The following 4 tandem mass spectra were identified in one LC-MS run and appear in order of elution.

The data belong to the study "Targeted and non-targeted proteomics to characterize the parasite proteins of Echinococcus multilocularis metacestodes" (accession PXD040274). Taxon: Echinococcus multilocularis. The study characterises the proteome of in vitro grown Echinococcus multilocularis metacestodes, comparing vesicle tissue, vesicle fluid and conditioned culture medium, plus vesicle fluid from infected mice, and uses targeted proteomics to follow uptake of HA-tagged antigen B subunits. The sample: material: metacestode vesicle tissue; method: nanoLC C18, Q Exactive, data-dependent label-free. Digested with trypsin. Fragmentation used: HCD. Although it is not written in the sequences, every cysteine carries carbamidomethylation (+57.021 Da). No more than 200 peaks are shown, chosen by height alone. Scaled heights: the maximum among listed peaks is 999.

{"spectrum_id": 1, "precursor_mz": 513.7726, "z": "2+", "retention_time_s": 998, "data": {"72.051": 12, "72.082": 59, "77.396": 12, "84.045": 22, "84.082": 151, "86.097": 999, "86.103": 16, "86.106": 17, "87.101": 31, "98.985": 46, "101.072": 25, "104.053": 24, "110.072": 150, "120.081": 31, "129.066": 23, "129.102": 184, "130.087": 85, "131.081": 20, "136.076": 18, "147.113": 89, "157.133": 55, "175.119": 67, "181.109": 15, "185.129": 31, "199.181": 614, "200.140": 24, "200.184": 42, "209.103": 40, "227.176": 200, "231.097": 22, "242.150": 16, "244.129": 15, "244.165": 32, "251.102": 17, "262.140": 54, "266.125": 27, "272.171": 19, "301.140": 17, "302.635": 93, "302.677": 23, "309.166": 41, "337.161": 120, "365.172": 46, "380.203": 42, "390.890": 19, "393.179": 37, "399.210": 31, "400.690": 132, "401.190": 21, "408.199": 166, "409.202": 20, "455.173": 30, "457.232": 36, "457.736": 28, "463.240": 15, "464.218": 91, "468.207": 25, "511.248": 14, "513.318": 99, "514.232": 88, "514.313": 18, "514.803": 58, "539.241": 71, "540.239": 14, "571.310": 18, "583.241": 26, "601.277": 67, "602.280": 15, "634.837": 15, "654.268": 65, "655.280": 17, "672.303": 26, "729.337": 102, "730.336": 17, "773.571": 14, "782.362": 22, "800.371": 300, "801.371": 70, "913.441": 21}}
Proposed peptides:
- LLAGAHAMDK | 99%
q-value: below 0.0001 | Species: Echinococcus multilocularis
Fragment ions: immonium K-NH3 at 84.08, immonium L/I at 86.10, immonium L/I isotope at 87.10, internal AG-CO at 101.07, immonium M at 104.05, immonium H at 110.07, internal AG at 129.07, y1-H2O at 129.10, y1-NH3 at 130.09, y1 at 147.11, internal LA-CO at 157.13, internal AH-CO at 181.11, internal LA at 185.13, a2 at 199.18, a2 isotope at 200.18, internal AH at 209.10, b2 at 227.18, internal LAG at 242.15, y2-H2O at 244.13, y2 at 262.14, internal GAH at 266.13, y5²⁺ at 301.14, internal AGAH at 337.16, y7²⁺ at 365.17, y3 at 393.18, y8²⁺ at 400.69, y8²⁺ isotope at 401.19, internal HAMD at 455.17, y9²⁺ at 457.23, y9²⁺ isotope at 457.74, y4 at 464.22, y5 at 601.28, y5 isotope at 602.28, y7 at 729.34, y7 isotope at 730.34, y8-H2O at 782.36, y8 at 800.37, y8 isotope at 801.37

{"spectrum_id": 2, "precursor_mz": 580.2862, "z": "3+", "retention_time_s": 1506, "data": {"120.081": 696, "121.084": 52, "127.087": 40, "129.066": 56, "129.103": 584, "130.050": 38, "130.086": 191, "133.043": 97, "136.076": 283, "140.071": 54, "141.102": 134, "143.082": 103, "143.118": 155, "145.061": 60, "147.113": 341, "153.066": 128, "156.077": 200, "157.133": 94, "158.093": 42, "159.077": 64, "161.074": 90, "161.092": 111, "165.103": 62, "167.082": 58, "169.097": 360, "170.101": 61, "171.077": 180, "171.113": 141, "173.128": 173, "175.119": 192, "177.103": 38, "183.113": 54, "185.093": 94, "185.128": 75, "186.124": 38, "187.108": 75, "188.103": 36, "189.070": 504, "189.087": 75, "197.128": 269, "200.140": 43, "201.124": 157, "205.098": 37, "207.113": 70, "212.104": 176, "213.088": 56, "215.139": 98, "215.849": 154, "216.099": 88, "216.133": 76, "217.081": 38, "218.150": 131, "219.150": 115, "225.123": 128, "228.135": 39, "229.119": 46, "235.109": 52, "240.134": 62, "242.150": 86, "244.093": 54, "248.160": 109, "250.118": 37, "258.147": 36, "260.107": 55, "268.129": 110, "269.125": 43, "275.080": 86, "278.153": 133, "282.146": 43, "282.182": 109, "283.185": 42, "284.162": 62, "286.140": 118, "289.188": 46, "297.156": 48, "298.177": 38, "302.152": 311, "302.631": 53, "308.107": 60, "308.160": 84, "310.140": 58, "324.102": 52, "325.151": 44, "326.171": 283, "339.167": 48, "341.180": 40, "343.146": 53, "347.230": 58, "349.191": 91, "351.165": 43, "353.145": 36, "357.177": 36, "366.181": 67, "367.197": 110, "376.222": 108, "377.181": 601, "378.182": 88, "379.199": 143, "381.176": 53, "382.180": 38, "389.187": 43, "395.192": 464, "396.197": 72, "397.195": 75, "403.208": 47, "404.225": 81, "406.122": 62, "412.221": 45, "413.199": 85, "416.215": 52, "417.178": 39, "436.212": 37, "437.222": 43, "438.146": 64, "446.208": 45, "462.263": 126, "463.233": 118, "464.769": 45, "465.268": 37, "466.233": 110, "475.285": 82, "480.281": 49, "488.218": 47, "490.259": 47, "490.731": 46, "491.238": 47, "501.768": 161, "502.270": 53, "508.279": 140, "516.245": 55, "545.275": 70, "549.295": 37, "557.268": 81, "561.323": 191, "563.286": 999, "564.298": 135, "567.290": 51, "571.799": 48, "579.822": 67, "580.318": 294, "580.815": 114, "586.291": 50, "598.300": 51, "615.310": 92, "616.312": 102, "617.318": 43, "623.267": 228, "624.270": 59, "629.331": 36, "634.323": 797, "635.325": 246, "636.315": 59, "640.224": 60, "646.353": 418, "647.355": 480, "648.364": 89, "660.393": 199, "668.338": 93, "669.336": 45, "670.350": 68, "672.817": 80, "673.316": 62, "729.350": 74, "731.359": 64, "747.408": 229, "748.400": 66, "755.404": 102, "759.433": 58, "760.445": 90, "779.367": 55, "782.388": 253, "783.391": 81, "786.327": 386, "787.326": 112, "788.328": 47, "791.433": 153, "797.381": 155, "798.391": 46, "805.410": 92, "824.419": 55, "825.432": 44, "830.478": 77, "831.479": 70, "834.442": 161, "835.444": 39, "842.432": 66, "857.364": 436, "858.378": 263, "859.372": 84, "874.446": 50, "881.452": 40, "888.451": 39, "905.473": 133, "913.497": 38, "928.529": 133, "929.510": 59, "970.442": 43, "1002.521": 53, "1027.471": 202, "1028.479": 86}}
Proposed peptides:
- SGQKDVNEVFCVSAAK | 90%
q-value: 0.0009 | Species: Echinococcus multilocularis
Fragment ions: immonium F at 120.08, immonium F isotope at 121.08, y1-H2O at 129.10, y1-NH3 at 130.09, immonium C(cam) at 133.04, b2 at 145.06, y1 at 147.11, y2-H2O at 200.14, y2-NH3 at 201.12, y2 at 218.15, y3 at 289.19, b6²⁺ at 308.16, y4 at 376.22, y5 at 475.29, b5 at 516.25, b6 at 615.31, b7 at 729.35, y7 at 782.39, y7 isotope at 783.39, y8 at 881.45
Probably co-isolated: MGLAYCNMAK [z=2] - b2 at 189.07, b3 at 302.15, y3 at 349.19, y4 at 463.23, y5 at 623.27, y6 at 786.33, y7 at 857.36, y9 at 1027.47

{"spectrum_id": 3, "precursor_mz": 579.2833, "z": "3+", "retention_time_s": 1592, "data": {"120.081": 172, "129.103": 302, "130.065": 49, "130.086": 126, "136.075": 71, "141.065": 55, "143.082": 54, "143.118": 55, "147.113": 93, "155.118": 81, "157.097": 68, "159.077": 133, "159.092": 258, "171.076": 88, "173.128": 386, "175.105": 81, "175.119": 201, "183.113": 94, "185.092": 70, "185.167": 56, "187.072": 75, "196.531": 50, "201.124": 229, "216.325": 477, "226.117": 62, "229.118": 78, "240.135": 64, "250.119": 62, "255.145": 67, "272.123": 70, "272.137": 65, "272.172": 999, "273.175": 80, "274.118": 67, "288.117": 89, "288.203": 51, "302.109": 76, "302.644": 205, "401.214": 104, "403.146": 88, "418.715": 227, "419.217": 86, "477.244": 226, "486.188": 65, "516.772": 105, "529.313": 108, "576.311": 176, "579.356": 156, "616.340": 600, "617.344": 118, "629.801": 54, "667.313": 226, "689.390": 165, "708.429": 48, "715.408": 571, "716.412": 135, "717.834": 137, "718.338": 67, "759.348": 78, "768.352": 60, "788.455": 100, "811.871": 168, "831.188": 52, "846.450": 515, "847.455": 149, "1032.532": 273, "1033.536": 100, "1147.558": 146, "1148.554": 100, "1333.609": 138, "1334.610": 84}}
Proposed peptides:
- ISTTGEDWMVSKEPR | 99%
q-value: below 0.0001 | Species: Echinococcus multilocularis
Fragment ions: internal TG-H2O at 141.07, internal TG at 159.08, immonium W at 159.09, a2 at 173.13, y1 at 175.12, b2-H2O at 183.11, internal GE at 187.07, b2 at 201.12, y2-NH3 at 255.15, y2 at 272.17, y2 isotope at 273.18, internal TGE at 288.12, y3 at 401.21, internal TGED at 403.15, y8²⁺ at 516.77, y4 at 529.31, y5 at 616.34, y5 isotope at 617.34, y10-H2O²⁺ at 629.80, y11²⁺ at 667.31, y6 at 715.41, y6 isotope at 716.41, y12²⁺ at 717.83, y12²⁺ isotope at 718.34, y13-H2O²⁺ at 759.35, y13²⁺ at 768.35, y14²⁺ at 811.87, y7 at 846.45, y7 isotope at 847.46, y8 at 1032.53, y8 isotope at 1033.54, y9 at 1147.56, y9 isotope at 1148.55, y11 at 1333.61, y11 isotope at 1334.61

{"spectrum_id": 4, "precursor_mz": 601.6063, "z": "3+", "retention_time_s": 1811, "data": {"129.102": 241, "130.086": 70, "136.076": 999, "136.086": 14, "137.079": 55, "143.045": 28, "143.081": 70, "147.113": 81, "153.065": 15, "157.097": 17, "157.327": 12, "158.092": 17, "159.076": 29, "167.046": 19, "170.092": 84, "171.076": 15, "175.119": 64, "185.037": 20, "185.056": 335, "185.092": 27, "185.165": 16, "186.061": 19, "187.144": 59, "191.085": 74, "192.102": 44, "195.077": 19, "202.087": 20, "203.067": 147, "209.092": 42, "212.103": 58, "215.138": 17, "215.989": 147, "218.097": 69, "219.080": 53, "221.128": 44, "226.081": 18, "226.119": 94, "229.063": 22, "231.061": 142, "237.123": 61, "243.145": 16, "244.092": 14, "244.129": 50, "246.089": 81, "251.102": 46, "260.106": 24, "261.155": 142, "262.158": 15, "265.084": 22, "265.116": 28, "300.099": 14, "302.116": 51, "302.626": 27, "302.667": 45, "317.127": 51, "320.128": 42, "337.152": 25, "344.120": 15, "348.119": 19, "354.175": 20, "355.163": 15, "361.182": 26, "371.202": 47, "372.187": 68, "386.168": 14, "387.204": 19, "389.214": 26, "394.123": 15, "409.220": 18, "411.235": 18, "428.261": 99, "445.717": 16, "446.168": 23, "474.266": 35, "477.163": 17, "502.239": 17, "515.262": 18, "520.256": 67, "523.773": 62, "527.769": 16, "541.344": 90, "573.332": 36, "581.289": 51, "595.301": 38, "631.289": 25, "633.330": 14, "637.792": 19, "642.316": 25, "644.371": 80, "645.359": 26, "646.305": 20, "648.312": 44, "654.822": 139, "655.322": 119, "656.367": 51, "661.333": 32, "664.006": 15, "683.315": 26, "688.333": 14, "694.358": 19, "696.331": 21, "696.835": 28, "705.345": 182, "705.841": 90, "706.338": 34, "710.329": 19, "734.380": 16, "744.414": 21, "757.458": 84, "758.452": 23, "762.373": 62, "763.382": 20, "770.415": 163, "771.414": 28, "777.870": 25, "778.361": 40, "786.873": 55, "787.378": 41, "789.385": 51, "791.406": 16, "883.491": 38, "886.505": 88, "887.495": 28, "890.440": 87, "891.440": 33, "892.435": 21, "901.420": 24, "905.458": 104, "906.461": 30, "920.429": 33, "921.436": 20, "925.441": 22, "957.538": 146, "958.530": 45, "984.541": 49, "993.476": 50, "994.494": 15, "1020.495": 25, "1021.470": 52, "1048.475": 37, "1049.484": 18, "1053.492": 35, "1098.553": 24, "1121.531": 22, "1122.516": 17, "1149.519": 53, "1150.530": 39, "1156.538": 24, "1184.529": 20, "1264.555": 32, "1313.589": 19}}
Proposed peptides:
- DDYTFDRLEQMQNK | 99%
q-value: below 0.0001
Fragment ions: y1-H2O at 129.10, y1-NH3 at 130.09, immonium Y at 136.08, immonium Y isotope at 137.08, y1 at 147.11, a2 at 203.07, b2 at 231.06, y2-H2O at 243.15, y2-NH3 at 244.13, y2 at 261.16, y2 isotope at 262.16, y3-H2O at 371.20, y3-NH3 at 372.19, y3 at 389.21, b3 at 394.12, b4-H2O at 477.16, y8-NH3²⁺ at 515.26, y4 at 520.26, y8²⁺ at 523.77, y9²⁺ at 581.29, y5-NH3 at 631.29, y10-NH3²⁺ at 646.31, y5 at 648.31, y10²⁺ at 654.82, y10²⁺ isotope at 655.32, y11-NH3²⁺ at 696.84, y11²⁺ at 705.35, y11²⁺ isotope at 705.84, y11²⁺ 2nd isotope at 706.34, y12-H2O²⁺ at 777.87, y12-NH3²⁺ at 778.36, y12²⁺ at 786.87, y12²⁺ isotope at 787.38, y7 at 890.44, y7 isotope at 891.44
Probably co-isolated: NMAEIAVIGER [z=2] - y1 at 175.12, b2 at 246.09, b3 at 317.13, y3 at 361.18, b4 at 446.17, y4 at 474.27, y5 at 573.33, y6 at 644.37, y7 at 757.46, y9 at 957.54